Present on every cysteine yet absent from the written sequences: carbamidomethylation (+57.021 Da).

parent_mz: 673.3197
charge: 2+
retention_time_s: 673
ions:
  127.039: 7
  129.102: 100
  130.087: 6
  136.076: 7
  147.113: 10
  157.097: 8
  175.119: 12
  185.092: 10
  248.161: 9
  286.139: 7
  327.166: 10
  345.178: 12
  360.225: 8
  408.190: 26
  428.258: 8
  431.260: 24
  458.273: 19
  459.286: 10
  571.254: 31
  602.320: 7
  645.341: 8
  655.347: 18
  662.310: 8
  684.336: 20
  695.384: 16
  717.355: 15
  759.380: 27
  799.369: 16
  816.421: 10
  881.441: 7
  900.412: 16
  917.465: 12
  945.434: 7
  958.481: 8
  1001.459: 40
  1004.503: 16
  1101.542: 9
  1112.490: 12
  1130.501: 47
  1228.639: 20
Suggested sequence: SKETTDIYCTK
Estimated probability: 99%
Chemical formula: C56H92N14O22S | Calculated mass: 1344.6231 Da | Precursor error: +1.3 ppm | Cleavages seen: 9 of 10 | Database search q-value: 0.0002 | Neutral mass: 1344.625 Da
Peak annotations:
- 147.113: y1 +K
- 248.161: y2 +T
- 408.190: y3 +C
- 571.254: y4 +Y
- 684.336: y5 +I
- 799.369: y6 +D
- 900.412: y7 +T
- 1001.459: y8 +T
- 1130.501: y9 +E
- 345.178: b3 +SKE
- 129.102: y1-H2O
- 130.087: y1-NH3
- 1112.490: y9-H2O
- 327.166: b3-H2O
- 136.076: immonium Y
Likely co-fragmented peptide: ASSPSTVDNLNNK (2+, m/z 673.83): y6 717.355, y7 816.421, y8 917.465, y9 1004.503

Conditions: Sample species: Apis mellifera. Cleaved with trypsin. Source instrument: Q Exactive.